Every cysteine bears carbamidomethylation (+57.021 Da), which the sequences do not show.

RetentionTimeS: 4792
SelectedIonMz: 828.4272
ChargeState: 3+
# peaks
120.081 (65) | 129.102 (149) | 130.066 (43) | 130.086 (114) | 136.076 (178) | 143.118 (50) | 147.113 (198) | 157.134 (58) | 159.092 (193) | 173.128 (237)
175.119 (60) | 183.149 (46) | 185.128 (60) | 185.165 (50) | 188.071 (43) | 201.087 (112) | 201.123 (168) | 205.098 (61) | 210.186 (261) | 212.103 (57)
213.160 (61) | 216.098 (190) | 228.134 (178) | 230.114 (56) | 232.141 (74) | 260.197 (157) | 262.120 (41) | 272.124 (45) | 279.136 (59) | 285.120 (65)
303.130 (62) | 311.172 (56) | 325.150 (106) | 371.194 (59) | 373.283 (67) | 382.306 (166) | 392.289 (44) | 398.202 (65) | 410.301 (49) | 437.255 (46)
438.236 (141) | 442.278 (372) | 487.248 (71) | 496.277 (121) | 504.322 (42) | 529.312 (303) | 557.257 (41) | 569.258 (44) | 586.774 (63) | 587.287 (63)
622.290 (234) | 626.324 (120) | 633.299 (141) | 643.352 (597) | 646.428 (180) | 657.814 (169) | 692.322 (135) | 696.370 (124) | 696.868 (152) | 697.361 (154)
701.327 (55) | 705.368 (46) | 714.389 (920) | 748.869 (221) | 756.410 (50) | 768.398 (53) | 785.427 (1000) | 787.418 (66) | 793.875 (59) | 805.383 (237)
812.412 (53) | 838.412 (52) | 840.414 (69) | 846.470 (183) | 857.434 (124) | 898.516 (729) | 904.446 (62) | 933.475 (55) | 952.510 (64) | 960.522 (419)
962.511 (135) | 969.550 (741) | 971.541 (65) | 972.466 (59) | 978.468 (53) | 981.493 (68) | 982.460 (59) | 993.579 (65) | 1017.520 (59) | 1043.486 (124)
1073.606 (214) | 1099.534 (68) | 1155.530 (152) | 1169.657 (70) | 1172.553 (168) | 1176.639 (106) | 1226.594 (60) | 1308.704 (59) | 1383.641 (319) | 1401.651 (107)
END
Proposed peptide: TNSLAEQLDAEAASIALAANSPIGR (0.50); TNSLAEQLDAEAASIAIAANSPIGR (0.50)
Observed mass: 2482.260 Da
Peaks accounted for for the first candidate:
175.119 y1
232.141 y2
442.278 y4
529.312 y5
643.352 y6
714.389 y7
785.427 y8
898.516 y9
969.550 y10
1169.657 y12
756.410 y16++
216.098 b2
303.130 b3
487.248 b5
857.434 b8
972.466 b9
1172.553 b11
1401.651 b14
626.324 y6-NH3
696.370 y7-H2O
697.361 y7-NH3
768.398 y8-NH3
952.510 y10-NH3
285.120 b3-H2O
398.202 b4-H2O
840.414 b8-NH3
1155.530 b11-NH3
1383.641 b14-H2O
157.134 int. LA-CO
173.128 int. SL-CO
185.128 int. LA
201.087 int. AE
201.123 int. SL
212.103 int. AAS-H2O
230.114 int. AAS
272.124 int. AEA
371.194 int. EQL

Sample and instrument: The peptides come from proteins digested with trypsin. Instrument: Q Exactive; fragmentation: HCD.